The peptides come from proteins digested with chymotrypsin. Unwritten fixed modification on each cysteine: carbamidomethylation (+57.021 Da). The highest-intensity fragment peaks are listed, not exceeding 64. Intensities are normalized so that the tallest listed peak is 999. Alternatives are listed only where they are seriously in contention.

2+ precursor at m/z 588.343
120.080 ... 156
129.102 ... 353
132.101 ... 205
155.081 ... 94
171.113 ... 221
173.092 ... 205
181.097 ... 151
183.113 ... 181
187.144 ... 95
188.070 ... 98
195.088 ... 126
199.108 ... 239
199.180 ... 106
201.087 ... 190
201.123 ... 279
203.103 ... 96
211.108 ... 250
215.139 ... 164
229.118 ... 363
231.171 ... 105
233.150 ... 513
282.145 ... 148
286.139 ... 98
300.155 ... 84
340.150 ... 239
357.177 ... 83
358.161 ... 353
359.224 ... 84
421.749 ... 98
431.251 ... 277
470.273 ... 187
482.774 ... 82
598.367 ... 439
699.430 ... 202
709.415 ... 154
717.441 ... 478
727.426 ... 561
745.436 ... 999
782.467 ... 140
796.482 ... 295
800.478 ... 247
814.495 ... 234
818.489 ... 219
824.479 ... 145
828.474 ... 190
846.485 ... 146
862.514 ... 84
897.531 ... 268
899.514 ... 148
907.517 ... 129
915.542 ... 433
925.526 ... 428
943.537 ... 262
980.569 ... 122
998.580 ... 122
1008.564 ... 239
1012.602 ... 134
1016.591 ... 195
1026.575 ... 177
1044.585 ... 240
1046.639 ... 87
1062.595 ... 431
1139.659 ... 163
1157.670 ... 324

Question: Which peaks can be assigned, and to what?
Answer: 132.101 y(1) +L, 233.150 y(2) +T, 431.251 y(4) +PT, 862.514 y(7) +RKF, 1046.639 y(9) +AI, 201.087 b(2) +EA, 470.273 b(4) +IR, 598.367 b(5) +K, 745.436 b(6) +F, 421.749 b(7)^2+ +P, 943.537 b(8) +T, 1044.585 b(9) +T, 215.139 y(2)-H2O, 727.426 b(6)-H2O, 824.479 b(7)-H2O, 925.526 b(8)-H2O, 1026.575 b(9)-H2O, 173.092 a(2), 717.441 a(6), 915.542 a(8), 1016.591 a(9), 282.145 internal PTT-H2O, 300.155 internal PTT, 120.080 F immonium

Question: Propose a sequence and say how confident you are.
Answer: EAIRKFPTTL
Probability: 99%
Other contenders: none close